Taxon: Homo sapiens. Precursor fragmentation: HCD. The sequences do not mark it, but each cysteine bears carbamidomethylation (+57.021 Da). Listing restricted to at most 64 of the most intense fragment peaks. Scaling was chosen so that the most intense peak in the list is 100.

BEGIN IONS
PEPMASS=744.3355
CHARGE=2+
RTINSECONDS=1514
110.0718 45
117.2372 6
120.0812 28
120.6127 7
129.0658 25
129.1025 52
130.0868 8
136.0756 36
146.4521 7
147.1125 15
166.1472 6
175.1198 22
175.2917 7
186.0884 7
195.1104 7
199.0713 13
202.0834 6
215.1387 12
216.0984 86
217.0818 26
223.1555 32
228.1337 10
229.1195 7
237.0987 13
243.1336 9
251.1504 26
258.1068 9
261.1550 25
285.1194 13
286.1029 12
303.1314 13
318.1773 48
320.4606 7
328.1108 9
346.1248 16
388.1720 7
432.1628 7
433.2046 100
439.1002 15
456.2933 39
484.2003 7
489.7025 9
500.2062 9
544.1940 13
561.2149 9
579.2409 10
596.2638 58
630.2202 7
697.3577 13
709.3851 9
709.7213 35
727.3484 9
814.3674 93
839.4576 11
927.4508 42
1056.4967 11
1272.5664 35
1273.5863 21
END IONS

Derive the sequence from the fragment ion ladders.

The precursor is at m/z 744.3355, its charge is 2+, and its neutral mass is 1486.656 Da.

y series, read from the C-terminus, beginning at water plus a proton (19.018):
y1 147.1125: +128.0947 = K
y2 261.1550: +114.0425 = N
y3 318.1773: +57.0223 = G
y4 433.2046: +115.0273 = tentatively D
y5 596.2638: +163.0592 = Y
y7 814.3674: +218.1036 = perhaps A + F (order unknown)
y8 927.4508: +113.0834 = L/I
y9 1056.4967: +129.0459 = E
y11 1272.5664: +216.0697 = perhaps D + T, or E + S (order unknown)
Beyond the last y ion, up to the whole peptide (MH+): 215.10 = perhaps N + T, or Q + S (order unknown)

Reading the b ions from the N-terminus, with a proton (1.007) as the start:
b2 216.0984: +215.0911 = perhaps N + T, or Q + S (order unknown)
b3 303.1314: +87.0330 = S
b5 561.2149: +258.0835 = tentatively E + E

Between the cleavages of b 303.1314 and y 1056.4967, by the precursor mass: 129.04 = E

So far the sequence reads (215.0911 Da)SEEL(218.1036 Da)Y(115.0273 Da)GNK, with masses in place of the unread parts. Mass does not tell L from I, so L stands for either.

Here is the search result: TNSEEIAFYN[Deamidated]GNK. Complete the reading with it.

TN weighs 215.091, for the gap of 215.0911.
AF weighs 218.106, for the gap of 218.1036.
N[Deamidated] weighs 115.027, for the gap of 115.0273.
Its calculated mass is 1486.658 Da, and the precursor gives 1486.656.

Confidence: firm
Peak assignments: 120.08 is imm F, 129.10 is y1-H2O, 130.09 is y1-NH3, 136.08 is imm Y, 147.11 is y1, 199.07 is b2-NH3, 202.08 is NS internal, 215.14 is EI-CO internal, 216.10 is b2, 217.08 is SE internal, 243.13 is EI internal, 261.16 is y2, 285.12 is b3-H2O, 286.10 is b3-NH3, 303.13 is b3, 318.18 is y3, 328.11 is SEE-H2O internal, 346.12 is SEE internal, 433.20 is y4, 544.19 is b5-NH3, 561.21 is b5, 579.24 is y5-NH3, 596.26 is y5, 814.37 is y7, 927.45 is y8, 1056.50 is y9, 1272.57 is y11